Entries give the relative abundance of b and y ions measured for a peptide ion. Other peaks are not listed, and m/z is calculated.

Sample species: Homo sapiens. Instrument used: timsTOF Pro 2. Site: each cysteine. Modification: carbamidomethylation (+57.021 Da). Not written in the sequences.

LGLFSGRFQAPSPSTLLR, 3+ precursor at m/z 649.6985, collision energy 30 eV
343.713 45 y6++
503.777 78 b9++
539.296 22 b10++
589.367 17 y5
686.420 69 y6
686.888 72 y12++
758.915 38 y14++
773.452 72 y7
832.449 36 y15++
870.504 100 y8
917.502 61 y17++
1006.547 34 b9
1077.584 36 b10
1216.668 19 y11

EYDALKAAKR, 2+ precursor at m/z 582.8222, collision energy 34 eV
293.113 47 b2
303.214 19 y2
374.251 23 y3
408.140 43 b3
445.288 53 y4
573.383 100 y5
686.467 69 y6
757.504 23 y7
872.531 44 y8

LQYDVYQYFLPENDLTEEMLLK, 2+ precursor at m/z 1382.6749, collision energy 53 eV
373.281 13 y3
504.321 50 y4
520.240 66 b4
619.309 37 b5
633.364 43 y5
782.372 14 b6
910.430 13 b7
1073.494 66 b8
1220.562 13 b9
1333.646 60 b10
1334.651 24 y11
1431.704 100 y12

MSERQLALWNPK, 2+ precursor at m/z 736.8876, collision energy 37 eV
244.166 100 y2
358.208 67 y3
504.223 17 b4
544.288 24 y4
632.282 7 b5
657.372 14 y5
728.409 7 y6
745.366 25 b6
816.403 6 b7
841.493 13 y7
929.487 13 b8
969.552 18 y8
1115.567 30 b9
1229.609 35 b10